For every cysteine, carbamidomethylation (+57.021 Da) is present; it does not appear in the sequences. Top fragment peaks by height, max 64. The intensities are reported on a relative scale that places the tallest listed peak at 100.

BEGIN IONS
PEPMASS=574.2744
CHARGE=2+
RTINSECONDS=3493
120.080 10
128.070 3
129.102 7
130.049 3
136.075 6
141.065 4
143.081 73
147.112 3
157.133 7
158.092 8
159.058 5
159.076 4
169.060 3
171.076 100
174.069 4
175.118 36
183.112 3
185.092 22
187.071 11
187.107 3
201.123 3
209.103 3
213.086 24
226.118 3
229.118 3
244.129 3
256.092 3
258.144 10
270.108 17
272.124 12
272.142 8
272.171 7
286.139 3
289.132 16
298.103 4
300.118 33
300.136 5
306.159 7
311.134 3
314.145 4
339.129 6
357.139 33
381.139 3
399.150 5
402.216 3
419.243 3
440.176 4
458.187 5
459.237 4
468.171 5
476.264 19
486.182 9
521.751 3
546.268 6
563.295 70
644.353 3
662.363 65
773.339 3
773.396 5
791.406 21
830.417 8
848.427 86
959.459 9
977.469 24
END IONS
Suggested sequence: [Delta:H(2)C(2)]-SGEGEVSGLMR - strong, 85%; alternatively another sequence or form - very weak, 15%
Modified residues: an acetaldehyde adduct on the N-terminus
Explained intensity: 81%
Bond coverage: 9 of 10
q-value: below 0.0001
Source protein: Transcription intermediary factor 1-beta (TRIM28, Q13263)
Location: 473-483
Neutral mass: 1146.534 Da
Residues the ladder does not order: S1-G2
Peak labels:
b2: 171.076
y8: 848.427
a2: 143.081
y5: 563.295
y6: 662.363
y1: 175.118
b4: 357.139
b3: 300.118
y9: 977.469
y7: 791.406
y4: 476.264
y2-NH3: 289.132
a3: 272.124
int(GE): 187.071
int(SGL): 258.144
b5: 486.182
y9-H2O: 959.459
y8-H2O: 830.417
y1-NH3: 158.092
y2: 306.159
b4-H2O: 339.129
y5-NH3: 546.268
b5-H2O: 468.171
a5: 458.187
y7-H2O: 773.396
int(GE-CO): 159.076
y4-NH3: 459.237
y3-NH3: 402.216
int(VSG-H2O): 226.118
int(VSG): 244.129
y6-H2O: 644.353
int(EV-CO): 201.123
int(EV): 229.118
int(GE-H2O): 169.060
int(GEV): 286.139
y3: 419.243
int(VS): 187.107

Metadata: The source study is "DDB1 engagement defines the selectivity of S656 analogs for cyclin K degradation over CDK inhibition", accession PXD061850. Source organism: Homo sapiens. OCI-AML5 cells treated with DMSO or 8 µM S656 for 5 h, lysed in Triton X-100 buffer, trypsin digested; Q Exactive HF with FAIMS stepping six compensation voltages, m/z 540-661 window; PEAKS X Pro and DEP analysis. Sample details: strain: OCI-AML5; material: cells. enzyme=trypsin. Data were collected with HCD fragmentation on Q Exactive HF.